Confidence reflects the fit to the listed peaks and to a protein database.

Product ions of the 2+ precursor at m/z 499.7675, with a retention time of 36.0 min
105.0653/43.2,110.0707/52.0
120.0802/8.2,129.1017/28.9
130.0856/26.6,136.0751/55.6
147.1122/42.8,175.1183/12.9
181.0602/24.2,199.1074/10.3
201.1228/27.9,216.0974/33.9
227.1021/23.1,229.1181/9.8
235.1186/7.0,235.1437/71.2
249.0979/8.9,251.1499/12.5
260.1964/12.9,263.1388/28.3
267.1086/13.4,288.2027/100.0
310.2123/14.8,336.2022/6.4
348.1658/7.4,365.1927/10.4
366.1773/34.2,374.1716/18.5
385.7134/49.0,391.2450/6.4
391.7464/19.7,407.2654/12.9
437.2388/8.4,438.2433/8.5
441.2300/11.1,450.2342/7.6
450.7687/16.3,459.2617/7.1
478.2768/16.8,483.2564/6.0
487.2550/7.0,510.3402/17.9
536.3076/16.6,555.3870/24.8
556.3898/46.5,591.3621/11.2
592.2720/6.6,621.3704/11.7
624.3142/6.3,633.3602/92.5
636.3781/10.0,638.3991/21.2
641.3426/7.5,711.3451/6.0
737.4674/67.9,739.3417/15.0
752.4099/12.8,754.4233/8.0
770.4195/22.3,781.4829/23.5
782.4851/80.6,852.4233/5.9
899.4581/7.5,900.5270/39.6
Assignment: VEHPEFLK, probability 0.99
Formula: C47H71N11O13
Monoisotopic mass: 997.5233 Da
Backbone bonds with an ion: 7 of 7
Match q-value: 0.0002
Residues the ladder does not order: none
Explained peaks:
105.0653/43.2 "unassigned",110.0707/52.0 "imm(H)"
120.0802/8.2 "imm(F)",129.1017/28.9 "y1-H2O"
130.0856/26.6 "y1-NH3",136.0751/55.6 "unassigned"
147.1122/42.8 "y1",175.1183/12.9 "unassigned"
181.0602/24.2 "unassigned",199.1074/10.3 "unassigned"
201.1228/27.9 "a2",216.0974/33.9 "unassigned"
227.1021/23.1 "unassigned",229.1181/9.8 "b2"
235.1186/7.0 "unassigned",235.1437/71.2 "unassigned"
249.0979/8.9 "unassigned",251.1499/12.5 "unassigned"
260.1964/12.9 "y2",263.1388/28.3 "unassigned"
267.1086/13.4 "unassigned",288.2027/100.0 "unassigned"
310.2123/14.8 "unassigned",336.2022/6.4 "unassigned"
348.1658/7.4 "b3-H2O",365.1927/10.4 "unassigned"
366.1773/34.2 "b3",374.1716/18.5 "internal PEF"
385.7134/49.0 "y6++",391.2450/6.4 "unassigned"
391.7464/19.7 "unassigned",407.2654/12.9 "y3"
437.2388/8.4 "unassigned",438.2433/8.5 "unassigned"
441.2300/11.1 "y7-H2O++",450.2342/7.6 "y7++"
450.7687/16.3 "unassigned",459.2617/7.1 "unassigned"
478.2768/16.8 "unassigned",483.2564/6.0 "unassigned"
487.2550/7.0 "internal PEFL",510.3402/17.9 "unassigned"
536.3076/16.6 "y4",555.3870/24.8 "unassigned"
556.3898/46.5 "unassigned",591.3621/11.2 "unassigned"
592.2720/6.6 "b5",621.3704/11.7 "unassigned"
624.3142/6.3 "unassigned",633.3602/92.5 "y5"
636.3781/10.0 "unassigned",638.3991/21.2 "unassigned"
641.3426/7.5 "unassigned",711.3451/6.0 "a6"
737.4674/67.9 "unassigned",739.3417/15.0 "b6"
752.4099/12.8 "y6-H2O",754.4233/8.0 "unassigned"
770.4195/22.3 "y6",781.4829/23.5 "unassigned"
782.4851/80.6 "unassigned",852.4233/5.9 "b7"
899.4581/7.5 "y7",900.5270/39.6 "unassigned"

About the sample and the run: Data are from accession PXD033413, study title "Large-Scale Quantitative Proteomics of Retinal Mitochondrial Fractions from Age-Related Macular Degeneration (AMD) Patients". Sample: Homo sapiens. The enzyme used for digestion was trypsin. Run on Orbitrap Fusion Lumos.